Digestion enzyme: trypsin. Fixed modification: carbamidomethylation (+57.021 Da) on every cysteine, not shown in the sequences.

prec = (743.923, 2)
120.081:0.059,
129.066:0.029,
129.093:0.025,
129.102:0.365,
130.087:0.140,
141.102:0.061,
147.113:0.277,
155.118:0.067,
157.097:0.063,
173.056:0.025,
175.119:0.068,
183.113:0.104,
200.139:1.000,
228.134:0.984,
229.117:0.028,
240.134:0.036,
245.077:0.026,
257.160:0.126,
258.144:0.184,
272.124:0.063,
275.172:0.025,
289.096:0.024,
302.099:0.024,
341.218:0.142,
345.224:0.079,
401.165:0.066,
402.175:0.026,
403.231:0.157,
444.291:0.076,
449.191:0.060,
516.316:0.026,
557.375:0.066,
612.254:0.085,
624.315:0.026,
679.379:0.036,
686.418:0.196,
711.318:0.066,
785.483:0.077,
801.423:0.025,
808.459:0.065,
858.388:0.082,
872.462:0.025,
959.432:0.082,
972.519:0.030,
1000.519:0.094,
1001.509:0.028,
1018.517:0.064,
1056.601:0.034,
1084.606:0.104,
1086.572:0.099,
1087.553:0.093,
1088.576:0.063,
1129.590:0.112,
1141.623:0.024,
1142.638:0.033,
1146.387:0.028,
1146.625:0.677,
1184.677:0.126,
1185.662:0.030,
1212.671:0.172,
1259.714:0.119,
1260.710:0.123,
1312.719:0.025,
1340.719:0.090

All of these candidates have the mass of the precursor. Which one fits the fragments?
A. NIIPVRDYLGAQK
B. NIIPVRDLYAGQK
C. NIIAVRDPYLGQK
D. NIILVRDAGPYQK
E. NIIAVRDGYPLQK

A, NIIPVRDYLGAQK.

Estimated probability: 99%
Interpreted peaks: 200.139 is a2 | 228.134 is b2 | 1146.625 is y10 | 129.102 is y1-18 | 147.113 is y1 | 258.144 is y2-17 | 1212.671 is b11 | 403.231 is y4 | 341.218 is b3 | 130.087 is y1-17 | 257.160 is y2-18 | 1184.677 is a11 | 1260.710 is y11 13C | 1259.714 is y11 | 1129.590 is y10-17 | 1084.606 is b9 | 1340.719 is b12 | 808.459 is b7 | 679.379 is y6 | 129.066 is int(GA) | 516.316 is y5 | 275.172 is y2 | 1141.623 is b10